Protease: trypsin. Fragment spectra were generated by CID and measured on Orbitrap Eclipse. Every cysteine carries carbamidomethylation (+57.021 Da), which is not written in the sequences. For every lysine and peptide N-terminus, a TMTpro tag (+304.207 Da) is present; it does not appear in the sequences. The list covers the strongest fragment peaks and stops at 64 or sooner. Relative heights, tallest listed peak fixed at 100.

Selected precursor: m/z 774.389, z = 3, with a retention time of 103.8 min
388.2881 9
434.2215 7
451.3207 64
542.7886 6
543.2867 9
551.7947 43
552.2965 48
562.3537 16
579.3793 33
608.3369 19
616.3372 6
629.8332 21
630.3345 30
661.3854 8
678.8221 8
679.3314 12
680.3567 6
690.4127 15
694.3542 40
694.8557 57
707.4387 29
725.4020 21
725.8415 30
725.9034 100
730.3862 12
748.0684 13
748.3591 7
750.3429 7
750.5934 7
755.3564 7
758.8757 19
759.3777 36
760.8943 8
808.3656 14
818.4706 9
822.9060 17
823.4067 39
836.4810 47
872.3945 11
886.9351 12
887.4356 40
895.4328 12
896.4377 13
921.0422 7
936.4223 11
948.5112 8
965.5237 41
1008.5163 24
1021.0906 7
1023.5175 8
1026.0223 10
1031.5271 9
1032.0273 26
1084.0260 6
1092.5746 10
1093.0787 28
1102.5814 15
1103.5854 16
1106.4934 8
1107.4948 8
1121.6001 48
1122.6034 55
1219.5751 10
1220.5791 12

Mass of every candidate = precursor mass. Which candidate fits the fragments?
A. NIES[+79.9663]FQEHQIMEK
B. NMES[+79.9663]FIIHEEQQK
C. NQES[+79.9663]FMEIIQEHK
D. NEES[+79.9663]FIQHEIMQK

Candidate B. Totals of matched b and y ions: 2 for A, 11 for B, 2 for C and 4 for D.

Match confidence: confident
Marked peaks:
y1 451.3207
y6-H2O 2+ 542.7886
y6-NH3 2+ 543.2867
y6 2+ 551.7947
y6 2+ M+1 552.2965
y2-NH3 562.3537
y2 579.3793
y7 2+ 608.3369
b8-H3PO4 2+ 629.8332
b8-H3PO4 2+ M+1 630.3345
b8 2+ 678.8221
y3-NH3 690.4127
b9-H3PO4 2+ 694.3542
b9-H3PO4 2+ M+1 694.8557
y3 707.4387
b4-H3PO4 748.3591
b10-H3PO4 2+ 758.8757
y4-H2O 818.4706
b11-H3PO4 2+ 822.9060
y4 836.4810
b12-H3PO4 2+ 886.9351
b5-H3PO4 895.4328
b5-H3PO4 M+1 896.4377
y5 965.5237
b6-H3PO4 1008.5163
y6 1102.5814
y6 M+1 1103.5854
b6 1106.4934
b6 M+1 1107.4948
b7-H3PO4 1121.6001
b7-H3PO4 M+1 1122.6034
b7 1219.5751
b7 M+1 1220.5791